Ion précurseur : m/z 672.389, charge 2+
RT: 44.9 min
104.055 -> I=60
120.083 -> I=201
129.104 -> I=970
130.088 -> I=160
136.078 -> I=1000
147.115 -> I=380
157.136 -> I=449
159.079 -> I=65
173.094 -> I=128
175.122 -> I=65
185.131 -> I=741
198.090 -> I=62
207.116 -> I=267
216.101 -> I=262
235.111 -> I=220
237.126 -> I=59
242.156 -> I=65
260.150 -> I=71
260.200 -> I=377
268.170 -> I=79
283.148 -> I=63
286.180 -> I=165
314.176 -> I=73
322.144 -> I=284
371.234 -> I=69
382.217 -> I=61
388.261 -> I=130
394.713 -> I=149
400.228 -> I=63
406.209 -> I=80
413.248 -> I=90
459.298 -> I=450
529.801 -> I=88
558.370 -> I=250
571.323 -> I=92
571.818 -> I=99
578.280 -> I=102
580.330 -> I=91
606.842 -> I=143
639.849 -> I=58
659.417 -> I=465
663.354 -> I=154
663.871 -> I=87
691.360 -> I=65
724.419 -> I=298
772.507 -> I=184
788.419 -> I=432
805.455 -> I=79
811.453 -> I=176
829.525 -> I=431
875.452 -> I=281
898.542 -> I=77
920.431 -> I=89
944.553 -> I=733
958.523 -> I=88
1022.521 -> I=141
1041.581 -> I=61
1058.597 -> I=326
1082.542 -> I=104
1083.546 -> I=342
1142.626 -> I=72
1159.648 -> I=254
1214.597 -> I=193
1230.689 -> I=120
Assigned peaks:
- 147.115: y1 +K
- 260.200: y2 +L
- 388.261: y3 +Q
- 459.298: y4 +A
- 558.370: y5 +V
- 659.417: y6 +T
- 772.507: y7 +L
- 829.525: y8 +G
- 944.553: y9 +N[Deamidated]
- 1058.597: y10 +N
- 529.801: y10^2
- 1159.648: y11 +T
- 580.330: y11^2
- 1230.689: y12 +A
- 185.131: b2 +IA
- 286.180: b3 +T
- 400.228: b4 +N
- 129.104: y1-18
- 130.088: y1-17
- 371.234: y3-17
- 1041.581: y10-17
- 1142.626: y11-17
- 571.323: y11-18^2
- 571.818: y11-17^2
- 606.842: y12-18^2
- 268.170: b3-18
- 382.217: b4-18
- 157.136: a2
- 663.871: prec-17^2
- 173.094: internal AT
- 198.090: internal TN-18
- 216.101: internal TN
Hits:
  IATNN[Deamidated]GLTVAQLK 0.99
Molecular formula: C58H102N16O20
Monoisotopic mass: 1342.7456 Da
Intensity explained: 59%
Backbone bonds with an ion: 12 of 12
Order not fixed by the main ion series: none

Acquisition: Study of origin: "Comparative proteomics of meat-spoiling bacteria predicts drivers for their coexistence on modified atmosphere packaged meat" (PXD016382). Sample conditions: material: bacterial cells; medium: meat simulation medium; time: exponential growth phase. The peptides result from digestion with trypsin. The fragmentation method was HCD, and the measurements were made on Q Exactive HF-X.